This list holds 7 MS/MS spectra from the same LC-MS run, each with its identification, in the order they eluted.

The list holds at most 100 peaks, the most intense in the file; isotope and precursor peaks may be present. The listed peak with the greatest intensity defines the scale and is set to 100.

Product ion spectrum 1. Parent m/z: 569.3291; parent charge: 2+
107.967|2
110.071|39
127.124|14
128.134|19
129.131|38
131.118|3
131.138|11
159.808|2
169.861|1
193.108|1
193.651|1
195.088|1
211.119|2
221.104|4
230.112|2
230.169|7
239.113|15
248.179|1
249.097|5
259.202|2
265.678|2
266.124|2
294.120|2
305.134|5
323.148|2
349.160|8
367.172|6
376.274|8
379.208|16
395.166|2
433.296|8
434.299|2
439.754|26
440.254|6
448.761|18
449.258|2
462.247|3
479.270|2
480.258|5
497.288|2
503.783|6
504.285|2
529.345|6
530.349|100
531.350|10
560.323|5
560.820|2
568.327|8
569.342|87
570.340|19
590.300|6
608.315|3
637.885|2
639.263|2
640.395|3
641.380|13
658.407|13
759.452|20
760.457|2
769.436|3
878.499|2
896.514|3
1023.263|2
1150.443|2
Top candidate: IQHTQPGK[TMT6plex] (secure, 99%)
Stretches of unproven order: I1-Q2
Identified fragments:
110.07  Imm-H
127.12  reporter ion
128.13  reporter ion
129.13  reporter ion
131.14  reporter ion
211.12  int(HT-CO)
221.10  int(HT-H2O)
230.11  int(TQ)
230.17  intact tag
239.11  int(HT)
266.12  int(QH)
349.16  int(QHT-H2O)
367.17  int(QHT)
376.27  y1
379.21  b3
433.30  y2
434.30  y2 iso1
439.75  y6-H2O²⁺
440.25  y6-H2O²⁺ iso1
448.76  y6²⁺
449.26  y6²⁺ iso1
462.25  b4-H2O
480.26  b4
503.78  y7-H2O²⁺
504.29  y7-H2O²⁺ iso1
530.35  y3
531.35  y3 iso1
560.32  precursor-H2O²⁺
560.82  precursor-H2O²⁺ iso1
590.30  b5-H2O
608.32  b5
640.40  y4-H2O
641.38  y4-NH3
658.41  y4
759.45  y5
760.46  y5 iso1
878.50  y6-H2O
896.51  y6

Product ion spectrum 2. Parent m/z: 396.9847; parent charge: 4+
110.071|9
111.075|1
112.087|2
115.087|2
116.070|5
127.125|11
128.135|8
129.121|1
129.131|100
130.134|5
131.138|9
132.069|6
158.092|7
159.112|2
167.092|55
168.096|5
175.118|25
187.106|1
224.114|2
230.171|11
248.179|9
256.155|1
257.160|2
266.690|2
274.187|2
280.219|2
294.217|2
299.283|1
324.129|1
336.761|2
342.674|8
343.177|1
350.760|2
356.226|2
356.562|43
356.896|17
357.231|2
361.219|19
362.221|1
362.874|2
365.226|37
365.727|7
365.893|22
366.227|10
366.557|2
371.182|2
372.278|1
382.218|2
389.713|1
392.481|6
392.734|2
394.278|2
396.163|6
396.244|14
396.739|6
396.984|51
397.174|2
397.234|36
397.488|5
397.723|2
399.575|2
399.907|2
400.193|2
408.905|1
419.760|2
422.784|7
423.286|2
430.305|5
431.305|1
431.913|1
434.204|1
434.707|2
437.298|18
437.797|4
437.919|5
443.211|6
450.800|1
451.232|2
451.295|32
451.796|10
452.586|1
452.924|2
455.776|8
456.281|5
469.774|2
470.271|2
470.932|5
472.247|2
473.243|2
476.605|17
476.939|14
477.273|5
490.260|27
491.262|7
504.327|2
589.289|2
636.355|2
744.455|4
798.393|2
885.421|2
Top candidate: [TMT6plex]-K[TMT6plex]ISGGH[Carbamidomethyl]ESVR (probable, 90%)
Stretches of unproven order: none
Identified fragments:
110.07  Imm-H
111.08  Imm-H iso1
112.09  Imm-R-NH3
127.13  reporter ion
128.14  reporter ion
129.13  reporter ion
130.13  reporter ion
131.14  reporter ion
158.09  y1-NH3
159.11  int(SV-CO)
175.12  y1
187.11  int(SV)
230.17  intact tag
257.16  y2-NH3
274.19  y2
294.22  b1²⁺
324.13  int(H[Carbamidomethyl]E)
342.67  y5²⁺
343.18  y5²⁺ iso1
350.76  b2²⁺
361.22  y3
362.22  y3 iso1
365.89  b6³⁺
366.23  b6³⁺ iso1
371.18  y6²⁺
392.48  precursor-H2O⁴⁺
392.73  precursor-NH3⁴⁺
394.28  b3²⁺
396.16  int(SGGH[Carbamidomethyl])
396.98  precursor⁴⁺
397.23  precursor⁴⁺ iso1
397.49  precursor⁴⁺ iso2
408.91  b7³⁺
422.78  b4²⁺
423.29  b4²⁺ iso1
434.20  y8-H2O²⁺
437.92  b8³⁺
443.21  y8²⁺
451.30  b5²⁺
451.80  b5²⁺ iso1
472.25  y4-H2O
490.26  y4
491.26  y4 iso1
798.39  y7
885.42  y8

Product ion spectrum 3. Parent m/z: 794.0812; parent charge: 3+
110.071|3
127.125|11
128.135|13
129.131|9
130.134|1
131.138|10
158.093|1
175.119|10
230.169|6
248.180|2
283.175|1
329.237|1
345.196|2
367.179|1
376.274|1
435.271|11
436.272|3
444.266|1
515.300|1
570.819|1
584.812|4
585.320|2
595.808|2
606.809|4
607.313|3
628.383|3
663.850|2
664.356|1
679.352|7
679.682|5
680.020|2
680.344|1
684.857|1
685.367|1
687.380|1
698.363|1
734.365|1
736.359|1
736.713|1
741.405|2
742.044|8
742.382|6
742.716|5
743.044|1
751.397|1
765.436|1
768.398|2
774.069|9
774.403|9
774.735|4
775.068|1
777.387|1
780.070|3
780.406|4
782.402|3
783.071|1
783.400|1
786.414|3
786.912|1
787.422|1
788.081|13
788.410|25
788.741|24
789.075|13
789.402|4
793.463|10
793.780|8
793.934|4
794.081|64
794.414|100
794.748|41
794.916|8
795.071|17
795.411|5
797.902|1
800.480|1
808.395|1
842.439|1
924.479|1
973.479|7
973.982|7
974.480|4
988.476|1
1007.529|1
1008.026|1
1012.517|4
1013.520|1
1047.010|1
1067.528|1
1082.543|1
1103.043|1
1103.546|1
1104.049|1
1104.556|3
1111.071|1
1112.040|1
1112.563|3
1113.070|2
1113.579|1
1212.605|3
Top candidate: [TMT6plex]-DVALHPVNDRPEHVDFLR plus a sodium ion in place of a proton (+21.982 Da), site not determined (probable, 90%)
Identified fragments:
110.07  Imm-H
127.13  reporter ion
128.14  reporter ion
129.13  reporter ion
130.13  reporter ion
131.14  reporter ion
158.09  y1-NH3
175.12  y1
230.17  intact tag
345.20  b1
435.27  y3
436.27  y3 iso1
444.27  b2
515.30  b3
584.81  y9²⁺
585.32  y9²⁺ iso1
606.81  b9²⁺
607.31  b9²⁺ iso1
628.38  b4
679.35  y17³⁺
679.68  y17³⁺ iso1
680.02  y17³⁺ iso2
684.86  b10²⁺
765.44  b5
768.40  y6-H2O
786.41  y6
787.42  y6 iso1
788.08  precursor-H2O³⁺
788.41  precursor-NH3³⁺
788.74  precursor-NH3³⁺ iso1
789.08  precursor-NH3³⁺ iso2
794.08  precursor³⁺
794.41  precursor³⁺ iso1
794.75  precursor³⁺ iso2
797.90  b12²⁺
808.40  y13²⁺
924.48  y15-H2O²⁺
973.48  b15²⁺
973.98  b15²⁺ iso1
974.48  b15²⁺ iso2
1012.52  y8
1013.52  y8 iso1
1047.01  b16²⁺
1212.61  b9

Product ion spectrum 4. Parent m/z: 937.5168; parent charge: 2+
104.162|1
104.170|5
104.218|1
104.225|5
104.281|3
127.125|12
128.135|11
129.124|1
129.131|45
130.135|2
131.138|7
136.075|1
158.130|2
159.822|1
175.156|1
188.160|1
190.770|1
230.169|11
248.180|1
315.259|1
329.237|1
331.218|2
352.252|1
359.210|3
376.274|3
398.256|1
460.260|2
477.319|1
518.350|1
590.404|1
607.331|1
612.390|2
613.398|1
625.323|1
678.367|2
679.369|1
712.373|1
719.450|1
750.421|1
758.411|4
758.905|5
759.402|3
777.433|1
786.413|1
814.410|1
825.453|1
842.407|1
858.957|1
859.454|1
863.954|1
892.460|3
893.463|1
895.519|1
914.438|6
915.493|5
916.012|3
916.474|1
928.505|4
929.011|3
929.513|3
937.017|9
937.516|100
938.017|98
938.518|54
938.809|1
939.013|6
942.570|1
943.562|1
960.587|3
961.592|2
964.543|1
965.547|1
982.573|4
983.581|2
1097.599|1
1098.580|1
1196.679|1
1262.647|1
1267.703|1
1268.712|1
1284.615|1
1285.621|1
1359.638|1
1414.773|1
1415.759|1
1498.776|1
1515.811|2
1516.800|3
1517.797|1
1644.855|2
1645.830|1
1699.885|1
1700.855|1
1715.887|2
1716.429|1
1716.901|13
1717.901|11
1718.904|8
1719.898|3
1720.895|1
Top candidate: [TMT6plex]-ETFAVDQIEITK[TMT6plex] with a sodium ion in place of a proton (+21.982 Da); the site is not settled (probable, 90%)
Identified fragments:
127.13  reporter ion
128.14  reporter ion
129.12  reporter ion
129.13  reporter ion
130.14  reporter ion
131.14  reporter ion
230.17  intact tag
331.22  a1
359.21  b1
376.27  y1
460.26  b2
477.32  y2
590.40  y3
607.33  b3
678.37  b4
679.37  b4 iso1
719.45  y4
758.41  y11²⁺
777.43  b5
914.44  b6
928.51  precursor-H2O²⁺
929.01  precursor-H2O²⁺ iso1
929.51  precursor-H2O²⁺ iso2
937.52  precursor²⁺
938.02  precursor²⁺ iso1
938.52  precursor²⁺ iso2
939.01  precursor²⁺ iso3
942.57  y6-H2O
960.59  y6
961.59  y6 iso1
1097.60  y7
1196.68  y8
1267.70  y9
1268.71  y9 iso1
1284.62  b9
1285.62  b9 iso1
1414.77  y10
1498.78  b11
1515.81  y11

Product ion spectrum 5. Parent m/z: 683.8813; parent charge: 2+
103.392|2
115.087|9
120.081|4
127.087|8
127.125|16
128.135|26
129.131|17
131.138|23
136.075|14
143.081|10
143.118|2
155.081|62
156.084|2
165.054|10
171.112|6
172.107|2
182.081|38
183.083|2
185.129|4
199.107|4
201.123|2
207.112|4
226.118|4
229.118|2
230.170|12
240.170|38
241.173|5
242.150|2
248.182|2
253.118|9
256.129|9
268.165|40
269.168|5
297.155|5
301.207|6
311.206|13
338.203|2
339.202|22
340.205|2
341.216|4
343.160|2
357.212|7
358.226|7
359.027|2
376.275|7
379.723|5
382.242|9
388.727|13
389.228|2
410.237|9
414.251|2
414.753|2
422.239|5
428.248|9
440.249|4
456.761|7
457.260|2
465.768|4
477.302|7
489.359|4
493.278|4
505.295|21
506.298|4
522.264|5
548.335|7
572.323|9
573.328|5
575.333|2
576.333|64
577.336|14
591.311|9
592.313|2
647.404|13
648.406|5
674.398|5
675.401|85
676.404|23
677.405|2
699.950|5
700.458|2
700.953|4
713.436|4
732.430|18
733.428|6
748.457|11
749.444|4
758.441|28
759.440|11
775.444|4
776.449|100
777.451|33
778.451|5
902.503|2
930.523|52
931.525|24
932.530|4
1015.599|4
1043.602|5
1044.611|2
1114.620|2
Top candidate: [TMT6plex]-AGFAVTPGIAAY (secure, 99%)
Stretches of unproven order: P7-G8
Identified fragments:
115.09  int(AA-CO)
120.08  Imm-F
127.09  int(PG-CO)
127.13  reporter ion
128.14  reporter ion
129.13  reporter ion
131.14  reporter ion
136.08  Imm-Y
143.08  int(AA)
143.12  int(AV-CO)
155.08  int(PG)
156.08  int(PG) iso1
171.11  int(AV)
182.08  y1
183.08  y1 iso1
185.13  int(IA)
199.11  int(TP)
201.12  int(VT)
230.17  intact tag
242.15  int(GIA)
253.12  y2
256.13  int(TPG)
268.17  int(PGI)
269.17  int(PGI) iso1
301.21  b1
339.20  int(PGIA)
340.21  int(PGIA) iso1
358.23  b2
410.24  int(PGIAA)
477.30  a3
505.30  b3
506.30  b3 iso1
548.34  a4
576.33  b4
577.34  b4 iso1
591.31  y6
592.31  y6 iso1
647.40  a5
648.41  a5 iso1
675.40  b5
676.40  b5 iso1
677.41  b5 iso2
748.46  a6
758.44  b6-H2O
759.44  b6-H2O iso1
776.45  b6
777.45  b6 iso1
778.45  b6 iso2
930.52  b8
931.53  b8 iso1
932.53  b8 iso2
1043.60  b9
1044.61  b9 iso1

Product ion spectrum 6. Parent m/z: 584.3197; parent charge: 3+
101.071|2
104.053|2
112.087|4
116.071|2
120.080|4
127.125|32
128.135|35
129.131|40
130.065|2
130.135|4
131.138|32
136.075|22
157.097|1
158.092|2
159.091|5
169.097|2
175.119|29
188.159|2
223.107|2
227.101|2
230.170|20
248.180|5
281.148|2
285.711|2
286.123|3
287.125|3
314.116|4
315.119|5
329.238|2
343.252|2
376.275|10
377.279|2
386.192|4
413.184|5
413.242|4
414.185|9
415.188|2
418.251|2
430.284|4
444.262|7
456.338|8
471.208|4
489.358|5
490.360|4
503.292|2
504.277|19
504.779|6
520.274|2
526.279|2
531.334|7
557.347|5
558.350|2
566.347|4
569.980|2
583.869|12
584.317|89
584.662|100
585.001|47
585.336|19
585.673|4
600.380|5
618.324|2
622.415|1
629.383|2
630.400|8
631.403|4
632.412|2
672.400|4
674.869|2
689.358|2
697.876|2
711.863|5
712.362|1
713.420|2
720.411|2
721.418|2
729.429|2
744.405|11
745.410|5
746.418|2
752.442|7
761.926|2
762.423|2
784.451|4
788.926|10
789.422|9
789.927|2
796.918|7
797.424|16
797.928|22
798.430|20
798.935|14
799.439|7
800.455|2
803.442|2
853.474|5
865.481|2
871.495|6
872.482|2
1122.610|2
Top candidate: [TMT6plex]-VTAQDLAELGVIDR with a sodium ion in place of a proton (+21.982 Da); the site is not settled (probable, 90%)
Identified fragments:
101.07  Imm-Q
112.09  Imm-R-NH3
127.13  reporter ion
128.14  reporter ion
129.13  reporter ion
130.14  reporter ion
131.14  reporter ion
158.09  y1-NH3
175.12  y1
230.17  intact tag
329.24  b1
430.28  b2
504.28  y9²⁺
504.78  y9²⁺ iso1
584.32  precursor³⁺
629.38  b4
672.40  y6
711.86  y13²⁺
712.36  y13²⁺ iso1
744.41  b5
745.41  b5 iso1
746.42  b5 iso2

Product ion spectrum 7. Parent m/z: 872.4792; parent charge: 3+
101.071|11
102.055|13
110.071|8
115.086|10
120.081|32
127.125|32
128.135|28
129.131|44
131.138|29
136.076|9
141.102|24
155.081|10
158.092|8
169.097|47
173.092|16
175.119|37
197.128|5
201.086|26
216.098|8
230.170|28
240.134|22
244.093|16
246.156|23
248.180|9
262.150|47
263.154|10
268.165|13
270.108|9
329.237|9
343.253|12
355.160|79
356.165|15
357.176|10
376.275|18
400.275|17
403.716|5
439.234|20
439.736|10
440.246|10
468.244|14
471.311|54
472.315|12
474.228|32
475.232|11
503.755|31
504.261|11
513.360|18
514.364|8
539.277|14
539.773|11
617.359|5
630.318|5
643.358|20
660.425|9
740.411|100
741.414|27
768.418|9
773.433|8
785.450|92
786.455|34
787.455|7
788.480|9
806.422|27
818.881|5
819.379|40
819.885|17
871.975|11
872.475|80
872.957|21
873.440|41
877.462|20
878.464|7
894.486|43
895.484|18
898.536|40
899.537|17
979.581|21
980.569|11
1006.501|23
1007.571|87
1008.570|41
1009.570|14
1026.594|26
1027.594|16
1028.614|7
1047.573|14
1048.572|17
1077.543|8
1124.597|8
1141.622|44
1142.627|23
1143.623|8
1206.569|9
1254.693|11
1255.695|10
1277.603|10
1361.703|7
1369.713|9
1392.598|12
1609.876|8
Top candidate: [TMT6plex]-LQPGDPGLPAADLN[Deamidated]QIPASLIER (secure, 98%)
Stretches of unproven order: P3-D5, P6-G7, P9-A11, P17-A18, S19-E22
Identified fragments:
101.07  Imm-Q
102.06  Imm-E
127.13  reporter ion
128.14  reporter ion
129.13  reporter ion
131.14  reporter ion
158.09  y1-NH3
175.12  y1
230.17  intact tag
240.13  int(PAA)
268.17  int(PGL)
270.11  int(PGD)
343.25  b1
355.16  int(PAAD)
356.17  int(PAAD) iso1
357.18  int(LN[Deamidated]Q)
468.24  int(PAADL)
471.31  b2
472.32  b2 iso1
617.36  y5
740.41  b5
741.41  b5 iso1
768.42  y7-NH3
785.45  y7
786.46  y7 iso1
787.46  y7 iso2
872.48  precursor³⁺
877.46  b7-NH3
878.46  b7-NH3 iso1
894.49  b7
895.48  b7 iso1
898.54  y8
899.54  y8 iso1
979.58  a8
1007.57  b8
1008.57  b8 iso1
1009.57  b8 iso2
1026.59  y9
1027.59  y9 iso1
1124.60  y10-NH3
1141.62  y10
1142.63  y10 iso1
1143.62  y10 iso2
1254.69  y11
1255.70  y11 iso1
1361.70  b12
1369.71  y12

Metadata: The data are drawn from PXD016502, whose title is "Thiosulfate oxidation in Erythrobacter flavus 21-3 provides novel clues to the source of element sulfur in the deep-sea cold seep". The material is from Qipengyuania flava. Sample details: strain: 21-3; genome: CP032228; material: cells; genotype: wild type; medium: 2216E marine broth in artificial seawater. The digest was prepared with trypsin. Instrument: Q Exactive Plus; fragmentation: HCD.